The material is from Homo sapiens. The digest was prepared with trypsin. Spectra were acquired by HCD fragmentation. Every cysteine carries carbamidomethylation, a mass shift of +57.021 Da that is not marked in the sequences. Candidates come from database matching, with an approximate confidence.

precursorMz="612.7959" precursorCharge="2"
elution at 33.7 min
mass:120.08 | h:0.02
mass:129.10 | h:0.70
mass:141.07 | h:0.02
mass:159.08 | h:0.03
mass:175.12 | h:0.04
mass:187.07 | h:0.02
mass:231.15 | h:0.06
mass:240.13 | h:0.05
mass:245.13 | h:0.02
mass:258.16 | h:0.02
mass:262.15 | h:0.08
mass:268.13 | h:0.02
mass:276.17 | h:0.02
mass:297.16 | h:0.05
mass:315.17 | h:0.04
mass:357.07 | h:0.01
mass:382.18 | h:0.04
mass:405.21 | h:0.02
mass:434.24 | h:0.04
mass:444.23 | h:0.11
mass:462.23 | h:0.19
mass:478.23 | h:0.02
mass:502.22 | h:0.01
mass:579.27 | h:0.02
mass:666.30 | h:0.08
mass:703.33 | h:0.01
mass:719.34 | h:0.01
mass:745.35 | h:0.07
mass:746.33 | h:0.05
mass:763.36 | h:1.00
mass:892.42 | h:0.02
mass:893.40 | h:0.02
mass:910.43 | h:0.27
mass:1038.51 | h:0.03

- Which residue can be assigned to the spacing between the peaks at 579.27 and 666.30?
  The gap equals 87.03 and corresponds to serine (S), which has a residue mass of 87.03.

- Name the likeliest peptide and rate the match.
  GEKFPSTSESR
Assignment confidence: 99%

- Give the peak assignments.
    120.08 imm. F
  159.08 a(2)
  175.12 y(1)
  187.07 b(2)
  245.13 y(2)-NH3
  262.15 y(2)
  276.17 internal-KF
  297.16 b(3)-H2O
  315.17 b(3)
  382.18 y(7)²⁺
  405.21 internal-EKF
  434.24 a(4)
  444.23 b(4)-H2O
  462.23 b(4)
  478.23 y(4)
  579.27 y(5)
  666.30 y(6)
  745.35 y(7)-H2O
  746.33 y(7)-NH3
  763.36 y(7)
  892.42 y(8)-H2O
  893.40 y(8)-NH3
  910.43 y(8)
  1038.51 y(9)

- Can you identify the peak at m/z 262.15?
  Peak m/z 262.15 -> y(2): the last 2 residues (SR), charge 1+.

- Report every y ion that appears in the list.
  y1, y2, y4, y5, y6, y7, y8 and y9.